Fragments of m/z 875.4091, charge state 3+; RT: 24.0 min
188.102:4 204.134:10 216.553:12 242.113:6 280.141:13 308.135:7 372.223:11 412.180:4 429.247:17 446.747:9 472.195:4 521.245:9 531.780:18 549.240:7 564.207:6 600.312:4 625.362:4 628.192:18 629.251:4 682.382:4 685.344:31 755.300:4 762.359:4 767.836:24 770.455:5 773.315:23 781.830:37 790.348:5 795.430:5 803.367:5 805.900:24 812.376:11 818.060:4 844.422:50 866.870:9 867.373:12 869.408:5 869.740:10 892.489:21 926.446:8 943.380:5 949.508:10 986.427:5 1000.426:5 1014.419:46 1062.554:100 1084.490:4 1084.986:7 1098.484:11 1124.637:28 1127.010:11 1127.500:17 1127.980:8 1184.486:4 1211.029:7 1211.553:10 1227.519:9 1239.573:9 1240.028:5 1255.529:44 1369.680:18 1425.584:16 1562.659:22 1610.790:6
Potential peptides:
1. GDRGENGSP[Oxidation]GAP[Oxidation]GAP[Oxidation]GHP[Oxidation]GPPGPVGPSGK [tentative]
Fragment annotation: 1062.55: y12, 1014.42: b11, 1255.53: b14, 781.83: b17++, 685.34: y15++, 805.90: y18++, 773.32: b8, 1562.66: b17, 892.49: y10, 531.78: y12++, 1369.68: y15, 1425.58: b16, 867.37: b19++ iso1, 869.74: precursor-NH3+++, 949.51: y11, 204.13: y2, 866.87: b19++, 446.75: y10++, 926.45: y21++, 308.14: P[Oxidation]GH internal, 549.24: P[Oxidation]GAP[Oxidation]GH internal, 1211.03: b27++, 1610.79: y18, 242.11: P[Oxidation]GA internal, 943.38: b10, 795.43: y9, 986.43: a11, 869.41: precursor-H2O+++, 1184.49: b13, 818.06: y27+++, 600.31: y13++, 755.30: b8-H2O, 472.20: b10++, 412.18: P[Oxidation]GAP[Oxidation]G internal

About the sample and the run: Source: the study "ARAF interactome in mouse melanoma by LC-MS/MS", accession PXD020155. The origin of the sample is Mus musculus. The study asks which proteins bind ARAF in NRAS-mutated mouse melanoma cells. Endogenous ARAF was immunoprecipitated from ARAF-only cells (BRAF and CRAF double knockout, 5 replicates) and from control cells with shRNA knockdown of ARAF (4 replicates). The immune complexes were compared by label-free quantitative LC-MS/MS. Sample conditions: strain: NRAS-mutated mouse melanoma cells; material: cultured melanoma cells; medium: HAM F-12 with 10% fetal bovine serum; extract: anti-ARAF immunoprecipitation, on-bead tryptic digest. Cleavage enzyme: trypsin. These are HCD spectra acquired on Q Exactive HF-X.